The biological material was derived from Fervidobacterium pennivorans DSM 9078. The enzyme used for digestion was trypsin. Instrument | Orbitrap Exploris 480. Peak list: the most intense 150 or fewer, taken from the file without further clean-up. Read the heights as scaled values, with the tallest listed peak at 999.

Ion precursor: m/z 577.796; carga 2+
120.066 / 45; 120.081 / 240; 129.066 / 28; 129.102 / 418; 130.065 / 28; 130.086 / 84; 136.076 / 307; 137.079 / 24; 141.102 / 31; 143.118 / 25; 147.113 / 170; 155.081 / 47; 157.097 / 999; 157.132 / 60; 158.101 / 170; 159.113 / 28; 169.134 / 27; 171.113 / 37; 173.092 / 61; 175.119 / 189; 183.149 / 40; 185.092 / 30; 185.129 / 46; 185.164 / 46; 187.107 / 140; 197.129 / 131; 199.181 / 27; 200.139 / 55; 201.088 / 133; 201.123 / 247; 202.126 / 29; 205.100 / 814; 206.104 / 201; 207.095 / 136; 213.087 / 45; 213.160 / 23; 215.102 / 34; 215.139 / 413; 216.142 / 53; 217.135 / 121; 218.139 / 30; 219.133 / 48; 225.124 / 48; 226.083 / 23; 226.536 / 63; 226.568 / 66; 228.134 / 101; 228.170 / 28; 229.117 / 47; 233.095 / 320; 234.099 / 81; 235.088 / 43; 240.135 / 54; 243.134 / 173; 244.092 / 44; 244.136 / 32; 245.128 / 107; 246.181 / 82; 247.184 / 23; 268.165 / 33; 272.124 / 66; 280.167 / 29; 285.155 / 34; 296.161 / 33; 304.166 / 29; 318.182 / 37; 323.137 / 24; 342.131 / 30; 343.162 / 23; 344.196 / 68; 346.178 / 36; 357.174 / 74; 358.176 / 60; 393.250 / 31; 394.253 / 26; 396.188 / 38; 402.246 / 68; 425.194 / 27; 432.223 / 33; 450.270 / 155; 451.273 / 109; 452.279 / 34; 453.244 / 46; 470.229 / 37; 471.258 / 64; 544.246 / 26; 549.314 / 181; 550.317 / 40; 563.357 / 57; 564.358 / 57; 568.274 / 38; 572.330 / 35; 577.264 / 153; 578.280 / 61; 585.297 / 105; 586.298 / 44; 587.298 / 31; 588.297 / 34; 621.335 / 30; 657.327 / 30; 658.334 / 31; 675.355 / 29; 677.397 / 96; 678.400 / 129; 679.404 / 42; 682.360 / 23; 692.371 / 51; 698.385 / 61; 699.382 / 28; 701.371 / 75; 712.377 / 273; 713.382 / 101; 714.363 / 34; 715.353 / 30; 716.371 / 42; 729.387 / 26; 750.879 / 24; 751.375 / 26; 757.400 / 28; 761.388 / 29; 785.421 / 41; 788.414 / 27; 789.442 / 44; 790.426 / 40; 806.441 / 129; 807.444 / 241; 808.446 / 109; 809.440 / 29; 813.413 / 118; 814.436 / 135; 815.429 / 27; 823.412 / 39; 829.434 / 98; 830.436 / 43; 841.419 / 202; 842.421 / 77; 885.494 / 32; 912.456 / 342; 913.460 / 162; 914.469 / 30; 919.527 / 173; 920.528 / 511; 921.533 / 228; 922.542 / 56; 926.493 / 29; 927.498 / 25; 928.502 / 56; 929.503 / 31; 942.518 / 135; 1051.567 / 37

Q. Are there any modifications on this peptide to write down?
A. Modifications to report: none.

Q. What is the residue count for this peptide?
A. It contains 9 residues.

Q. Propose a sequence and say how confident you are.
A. ELAEYFNIR (firm)

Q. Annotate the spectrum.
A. a2+ = 215.139 | y7+ = 912.456 | immonium Y = 136.076 | y5+ = 712.377 | immonium F = 120.081 | y6+ = 841.419 | y1+ = 175.119 | y4+ = 549.314 | b2+ = 243.134 | y7+ isotope = 913.460 | y5+ isotope = 713.382 | y6+ isotope = 842.421 | y3+ = 402.246 | a2+ isotope = 216.142 | b2-H2O+ = 225.124 | y4+ isotope = 550.317 | y6-H2O+ = 823.412 | b3-H2O+ = 296.161 | b2+ isotope = 244.136 | y7+ 2nd isotope = 914.469 | immonium Y isotope = 137.079
Further peaks fit a co-eluting peptide: TMLENIGFVK, 2+, precursor 576.31. Ions: y1+ = 147.113 | b2+ = 233.095 | y2+ = 246.181 | b3+ = 346.178 | y3+ = 393.250 | y4+ = 450.270 | y5+ = 563.357 | y6+ = 677.397 | y7+ = 806.441 | y8+ = 919.527